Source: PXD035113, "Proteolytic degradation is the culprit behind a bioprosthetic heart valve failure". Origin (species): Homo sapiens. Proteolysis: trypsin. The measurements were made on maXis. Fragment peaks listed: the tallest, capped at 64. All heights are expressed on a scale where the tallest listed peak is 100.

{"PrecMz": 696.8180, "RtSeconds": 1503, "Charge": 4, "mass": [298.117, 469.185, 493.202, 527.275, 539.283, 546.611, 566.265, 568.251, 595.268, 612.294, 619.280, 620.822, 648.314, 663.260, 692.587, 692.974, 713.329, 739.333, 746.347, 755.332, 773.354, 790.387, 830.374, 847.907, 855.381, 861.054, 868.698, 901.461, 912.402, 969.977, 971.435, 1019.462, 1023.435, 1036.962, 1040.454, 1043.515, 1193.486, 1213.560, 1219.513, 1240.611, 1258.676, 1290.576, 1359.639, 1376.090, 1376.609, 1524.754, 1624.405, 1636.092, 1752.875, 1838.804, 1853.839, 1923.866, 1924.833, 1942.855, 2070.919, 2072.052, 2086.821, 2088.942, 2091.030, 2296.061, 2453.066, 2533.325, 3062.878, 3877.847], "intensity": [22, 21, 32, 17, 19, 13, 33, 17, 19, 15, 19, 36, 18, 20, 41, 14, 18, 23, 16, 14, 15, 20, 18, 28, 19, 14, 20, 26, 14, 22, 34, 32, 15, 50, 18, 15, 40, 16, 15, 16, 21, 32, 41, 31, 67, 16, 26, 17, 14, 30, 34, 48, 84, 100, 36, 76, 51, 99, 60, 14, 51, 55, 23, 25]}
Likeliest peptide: no peptide assigned
Measured neutral mass: 2783.243 Da